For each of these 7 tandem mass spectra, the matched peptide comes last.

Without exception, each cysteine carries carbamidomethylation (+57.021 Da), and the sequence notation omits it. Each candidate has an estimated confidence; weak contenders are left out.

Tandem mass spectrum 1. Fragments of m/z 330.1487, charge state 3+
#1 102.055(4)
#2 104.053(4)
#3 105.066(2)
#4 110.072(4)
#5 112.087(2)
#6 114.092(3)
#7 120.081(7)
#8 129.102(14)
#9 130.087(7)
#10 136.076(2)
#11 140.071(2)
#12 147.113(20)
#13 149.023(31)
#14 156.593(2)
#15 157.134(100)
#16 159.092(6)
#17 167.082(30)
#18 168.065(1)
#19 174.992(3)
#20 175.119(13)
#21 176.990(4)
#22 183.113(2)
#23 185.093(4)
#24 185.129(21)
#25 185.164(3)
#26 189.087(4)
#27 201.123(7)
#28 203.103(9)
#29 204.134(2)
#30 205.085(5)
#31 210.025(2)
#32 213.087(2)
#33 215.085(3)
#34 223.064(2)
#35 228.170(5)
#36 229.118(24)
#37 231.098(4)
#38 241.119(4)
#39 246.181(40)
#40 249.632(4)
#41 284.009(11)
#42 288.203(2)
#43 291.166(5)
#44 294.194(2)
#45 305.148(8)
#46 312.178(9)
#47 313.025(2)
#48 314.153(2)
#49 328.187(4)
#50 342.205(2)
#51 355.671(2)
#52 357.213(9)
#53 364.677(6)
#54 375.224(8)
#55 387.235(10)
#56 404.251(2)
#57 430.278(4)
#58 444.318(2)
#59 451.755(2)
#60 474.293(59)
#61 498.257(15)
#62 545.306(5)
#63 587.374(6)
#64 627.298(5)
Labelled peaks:
y1: 175.119
y2: 312.178
y2(2+): 156.593
y3: 498.257
y3(2+): 249.632
y4: 627.298
y4(2+): 314.153
y5(2+): 364.677
y3-NH3(2+): 241.119
y4-H2O(2+): 305.148
y5-H2O(2+): 355.671
a1: 102.055
imm M: 104.053
imm H: 110.072
imm R-NH3: 112.087
imm W: 159.092
Peptide: EMTEWHR 90%

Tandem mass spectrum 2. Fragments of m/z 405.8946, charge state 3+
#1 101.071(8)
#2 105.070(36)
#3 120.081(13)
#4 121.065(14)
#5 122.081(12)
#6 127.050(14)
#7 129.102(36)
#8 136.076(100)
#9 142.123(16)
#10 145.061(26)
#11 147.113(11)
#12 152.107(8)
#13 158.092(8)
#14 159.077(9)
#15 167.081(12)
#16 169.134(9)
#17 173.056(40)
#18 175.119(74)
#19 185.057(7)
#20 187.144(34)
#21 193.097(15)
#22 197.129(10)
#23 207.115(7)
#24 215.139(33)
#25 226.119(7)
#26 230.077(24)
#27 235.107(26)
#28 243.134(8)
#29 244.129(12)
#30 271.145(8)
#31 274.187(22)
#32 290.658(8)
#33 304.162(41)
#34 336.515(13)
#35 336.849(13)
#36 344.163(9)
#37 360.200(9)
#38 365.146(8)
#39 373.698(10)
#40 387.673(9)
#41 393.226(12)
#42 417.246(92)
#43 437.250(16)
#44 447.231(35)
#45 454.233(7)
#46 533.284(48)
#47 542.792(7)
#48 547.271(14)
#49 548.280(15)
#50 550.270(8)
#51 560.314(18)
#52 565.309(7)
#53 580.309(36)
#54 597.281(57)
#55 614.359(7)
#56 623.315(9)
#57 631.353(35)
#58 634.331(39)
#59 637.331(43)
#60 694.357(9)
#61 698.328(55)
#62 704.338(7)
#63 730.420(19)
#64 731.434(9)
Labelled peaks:
y1: 175.119
y3: 360.200
y4: 447.231
y5: 560.314
y6: 631.353
y7: 730.420
b2: 243.134
y1-NH3: 158.092
y10-H2O(2+): 542.792
a2: 215.139
Peptide: LEDKVALSNAR 99%

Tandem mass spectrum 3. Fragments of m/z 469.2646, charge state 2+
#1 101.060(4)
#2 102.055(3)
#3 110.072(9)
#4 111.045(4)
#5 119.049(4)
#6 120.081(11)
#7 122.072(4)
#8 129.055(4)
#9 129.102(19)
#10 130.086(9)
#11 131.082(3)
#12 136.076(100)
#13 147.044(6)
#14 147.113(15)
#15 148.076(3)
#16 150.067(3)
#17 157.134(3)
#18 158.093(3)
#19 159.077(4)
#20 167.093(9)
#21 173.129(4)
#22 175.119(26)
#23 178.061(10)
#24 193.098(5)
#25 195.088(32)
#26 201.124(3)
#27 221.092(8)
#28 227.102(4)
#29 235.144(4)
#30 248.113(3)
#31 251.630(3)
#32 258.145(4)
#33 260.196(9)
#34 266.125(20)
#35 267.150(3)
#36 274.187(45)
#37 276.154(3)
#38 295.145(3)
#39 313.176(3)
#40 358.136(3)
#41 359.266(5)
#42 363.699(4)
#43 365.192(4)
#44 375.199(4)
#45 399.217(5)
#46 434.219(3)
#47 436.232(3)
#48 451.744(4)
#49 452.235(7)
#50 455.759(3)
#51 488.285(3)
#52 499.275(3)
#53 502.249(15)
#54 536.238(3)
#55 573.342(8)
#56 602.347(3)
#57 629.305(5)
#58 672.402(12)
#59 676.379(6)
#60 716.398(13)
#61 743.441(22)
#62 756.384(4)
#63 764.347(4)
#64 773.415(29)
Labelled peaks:
y1: 175.119
y2: 274.187
y5: 573.342
y6: 672.402
y7: 743.441
b2: 195.088
b3: 266.125
b4: 365.192
b5: 436.232
y1-NH3: 158.093
b3-H2O: 248.113
a2: 167.093
imm H: 110.072
Peptide: GHAVAIDVR 99%

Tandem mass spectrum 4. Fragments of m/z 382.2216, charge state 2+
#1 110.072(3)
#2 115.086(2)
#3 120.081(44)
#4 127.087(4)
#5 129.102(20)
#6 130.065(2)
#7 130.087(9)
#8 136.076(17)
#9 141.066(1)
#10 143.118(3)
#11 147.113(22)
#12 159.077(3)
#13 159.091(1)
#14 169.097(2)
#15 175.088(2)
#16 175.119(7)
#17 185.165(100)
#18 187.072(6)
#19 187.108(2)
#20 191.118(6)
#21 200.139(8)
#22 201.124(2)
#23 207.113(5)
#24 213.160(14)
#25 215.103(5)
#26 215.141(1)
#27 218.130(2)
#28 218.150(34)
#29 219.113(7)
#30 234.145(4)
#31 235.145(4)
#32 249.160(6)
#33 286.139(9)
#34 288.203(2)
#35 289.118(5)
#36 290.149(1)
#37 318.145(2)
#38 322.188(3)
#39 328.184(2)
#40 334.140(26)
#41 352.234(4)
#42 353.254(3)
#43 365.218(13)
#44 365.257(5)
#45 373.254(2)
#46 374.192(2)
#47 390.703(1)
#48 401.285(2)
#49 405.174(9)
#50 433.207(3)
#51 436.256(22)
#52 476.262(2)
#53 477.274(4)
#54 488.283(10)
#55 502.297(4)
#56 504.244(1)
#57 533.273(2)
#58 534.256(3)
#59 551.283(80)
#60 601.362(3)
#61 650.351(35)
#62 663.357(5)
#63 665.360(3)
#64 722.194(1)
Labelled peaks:
y1: 147.113
y2: 218.150
y3: 365.218
y4: 436.256
y5: 551.283
y6: 650.351
b2: 213.160
b3: 328.184
y1-H2O: 129.102
y1-NH3: 130.087
y2-H2O: 200.139
y2-NH3: 201.124
y5-H2O: 533.273
y5-NH3: 534.256
a2: 185.165
int DA-CO: 159.077
int DA: 187.072
int VD-CO: 187.108
int AF-CO: 191.118
int VD: 215.103
int AF: 219.113
int VDA: 286.139
int AFA: 290.149
int DAF: 334.140
int DAFA: 405.174
int VDAF: 433.207
imm F: 120.081
Peptide: LVDAFAK 99%

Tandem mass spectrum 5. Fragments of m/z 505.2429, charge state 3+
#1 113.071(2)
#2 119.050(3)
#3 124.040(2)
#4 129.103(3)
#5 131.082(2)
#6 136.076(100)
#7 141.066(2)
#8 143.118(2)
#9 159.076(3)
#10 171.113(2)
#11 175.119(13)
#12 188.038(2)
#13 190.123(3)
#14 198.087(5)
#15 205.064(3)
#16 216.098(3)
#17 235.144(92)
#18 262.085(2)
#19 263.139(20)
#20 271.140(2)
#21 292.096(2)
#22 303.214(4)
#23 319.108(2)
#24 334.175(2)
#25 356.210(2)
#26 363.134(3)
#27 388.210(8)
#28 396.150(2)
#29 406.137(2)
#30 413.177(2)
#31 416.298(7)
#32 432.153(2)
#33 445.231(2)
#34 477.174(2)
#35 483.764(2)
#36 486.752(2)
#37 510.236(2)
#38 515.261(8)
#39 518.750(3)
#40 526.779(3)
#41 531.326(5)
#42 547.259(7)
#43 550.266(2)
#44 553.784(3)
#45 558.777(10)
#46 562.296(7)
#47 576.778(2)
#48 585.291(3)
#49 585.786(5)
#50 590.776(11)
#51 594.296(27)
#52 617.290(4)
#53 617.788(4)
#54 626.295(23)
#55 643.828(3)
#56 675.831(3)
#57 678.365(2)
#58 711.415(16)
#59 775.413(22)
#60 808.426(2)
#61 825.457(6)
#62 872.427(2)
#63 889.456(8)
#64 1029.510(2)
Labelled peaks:
y1: 175.119
y2: 303.214
y3: 416.298
y4: 531.326
y5: 678.365
y6: 775.413
y6(2+): 388.210
y7: 889.456
y7(2+): 445.231
y8(2+): 518.750
y9(2+): 547.259
y10(2+): 590.776
y11(2+): 626.295
y12(2+): 675.831
b2: 263.139
b3: 334.175
y6-CH4SO: 711.415
y6-CH4SO(2+): 356.210
y7-CH4SO: 825.457
y7-NH3: 872.427
y8-CH4SO(2+): 486.752
y8-NH3(2+): 510.236
y9-CH4SO: 1029.510
y9-CH4SO(2+): 515.261
y10-CH4SO(2+): 558.777
y11-CH4SO(2+): 594.296
y11-H2O(2+): 617.290
y12-CH4SO(2+): 643.828
a2: 235.144
int AS-CO: 131.082
int AS-H2O: 141.066
int VA-CO: 143.118
int AS: 159.076
int VA: 171.113
int ASG-H2O: 198.087
int GM[Oxidation]: 205.064
int ASG: 216.098
int M[Oxidation]N: 262.085
int SGM[Oxidation]: 292.096
int GM[Oxidation]N: 319.108
int ASGM[Oxidation]: 363.134
int SGM[Oxidation]N: 406.137
imm Y: 136.076
y11-H2O(2+) isotope: 617.788
Peptide: YVASGM[Oxidation]NPM[Oxidation]DLKR 99%

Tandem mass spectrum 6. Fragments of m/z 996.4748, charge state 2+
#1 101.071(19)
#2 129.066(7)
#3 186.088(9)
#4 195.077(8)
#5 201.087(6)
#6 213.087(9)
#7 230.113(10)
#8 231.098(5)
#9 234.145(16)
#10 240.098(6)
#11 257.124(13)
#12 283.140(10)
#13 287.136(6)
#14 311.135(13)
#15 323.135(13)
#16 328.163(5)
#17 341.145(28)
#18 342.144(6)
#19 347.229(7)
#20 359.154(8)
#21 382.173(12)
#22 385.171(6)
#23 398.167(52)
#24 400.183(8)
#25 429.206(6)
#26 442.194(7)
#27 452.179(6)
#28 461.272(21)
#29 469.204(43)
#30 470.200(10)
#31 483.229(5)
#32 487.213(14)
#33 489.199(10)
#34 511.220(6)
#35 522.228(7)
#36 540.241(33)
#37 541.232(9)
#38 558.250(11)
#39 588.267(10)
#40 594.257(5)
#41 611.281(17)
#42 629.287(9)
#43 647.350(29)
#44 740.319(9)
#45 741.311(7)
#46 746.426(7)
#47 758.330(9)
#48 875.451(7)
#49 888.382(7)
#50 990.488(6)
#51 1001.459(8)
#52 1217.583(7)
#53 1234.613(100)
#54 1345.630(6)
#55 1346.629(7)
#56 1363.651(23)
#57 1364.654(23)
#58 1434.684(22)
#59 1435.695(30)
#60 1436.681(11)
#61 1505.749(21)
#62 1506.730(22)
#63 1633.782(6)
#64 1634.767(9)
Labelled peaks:
y2: 234.145
y3: 347.229
y4: 461.272
y5: 647.350
y6: 746.426
y7: 875.451
y8: 990.488
y10: 1234.613
y11: 1363.651
y12: 1434.684
y15: 1633.782
b2: 231.098
b3: 359.154
b5: 487.213
b6: 558.250
b7: 629.287
b8: 758.330
y10-NH3: 1217.583
y11-H2O: 1345.630
y11-NH3: 1346.629
b2-H2O: 213.087
b3-H2O: 341.145
b4-H2O: 398.167
b5-H2O: 469.204
b6-H2O: 540.241
b6-NH3: 541.232
b7-H2O: 611.281
b8-H2O: 740.319
b8-NH3: 741.311
int GA: 129.066
int QG: 186.088
int AE: 201.087
int TQ: 230.113
int QGA: 257.124
int TQG: 287.136
int QGAA: 328.163
int EPFD: 489.199
int PFDEV: 588.267
imm Q: 101.071
y11 isotope: 1364.654
y12 isotope: 1435.695
Peptide: ETQGAAAEPFDEVWNLSK 99%

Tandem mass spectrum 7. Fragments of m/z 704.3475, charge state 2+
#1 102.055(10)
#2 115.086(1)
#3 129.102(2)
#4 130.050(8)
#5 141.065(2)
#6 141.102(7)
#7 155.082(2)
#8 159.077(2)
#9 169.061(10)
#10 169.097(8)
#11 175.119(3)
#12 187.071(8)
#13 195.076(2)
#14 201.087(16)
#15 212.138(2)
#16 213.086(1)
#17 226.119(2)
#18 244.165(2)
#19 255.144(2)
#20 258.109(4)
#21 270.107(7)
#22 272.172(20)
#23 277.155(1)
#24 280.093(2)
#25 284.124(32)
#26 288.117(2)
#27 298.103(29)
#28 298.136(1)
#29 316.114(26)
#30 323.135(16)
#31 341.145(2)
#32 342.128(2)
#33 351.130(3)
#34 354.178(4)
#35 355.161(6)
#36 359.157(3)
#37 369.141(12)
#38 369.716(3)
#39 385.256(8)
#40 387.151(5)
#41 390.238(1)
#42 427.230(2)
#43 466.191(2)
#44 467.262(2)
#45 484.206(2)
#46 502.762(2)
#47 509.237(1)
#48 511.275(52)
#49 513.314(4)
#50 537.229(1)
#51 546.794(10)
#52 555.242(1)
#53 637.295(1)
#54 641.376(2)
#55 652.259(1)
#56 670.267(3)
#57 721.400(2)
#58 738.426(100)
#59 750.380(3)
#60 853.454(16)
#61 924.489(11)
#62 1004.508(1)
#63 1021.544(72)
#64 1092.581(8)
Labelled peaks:
y1: 175.119
y2: 272.172
y3: 385.256
y4: 513.314
y5: 641.376
y6: 738.426
y6(2+): 369.716
y7: 853.454
y7(2+): 427.230
y8: 924.489
y9: 1021.544
y9(2+): 511.275
y10: 1092.581
y10(2+): 546.794
b2: 187.071
b3: 316.114
b4: 387.151
b5: 484.206
b6: 555.242
b7: 670.267
y2-NH3: 255.144
y6-NH3: 721.400
y9-NH3: 1004.508
y9-NH3(2+): 502.762
b2-H2O: 169.061
b3-H2O: 298.103
b4-H2O: 369.141
b5-H2O: 466.191
b6-H2O: 537.229
b7-H2O: 652.259
a1: 102.055
a2: 159.077
a3: 288.117
a4: 359.157
int AP-CO: 141.102
int AP: 169.097
int EA: 201.087
int DP: 213.086
int PQ: 226.119
int GEA: 258.109
int PAD: 284.124
int DPQ: 341.145
int PQQ: 354.178
int GEAP: 355.161
int PQQL: 467.262
int PADPQ: 509.237
int PADPQQ: 637.295
Peptide: EGEAPADPQQLPR 99%

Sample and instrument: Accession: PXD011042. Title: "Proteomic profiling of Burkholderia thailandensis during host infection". The study covers Homo sapiens and Burkholderia thailandensis. The peptides result from digestion with trypsin. Mass spectrometer used: Q Exactive.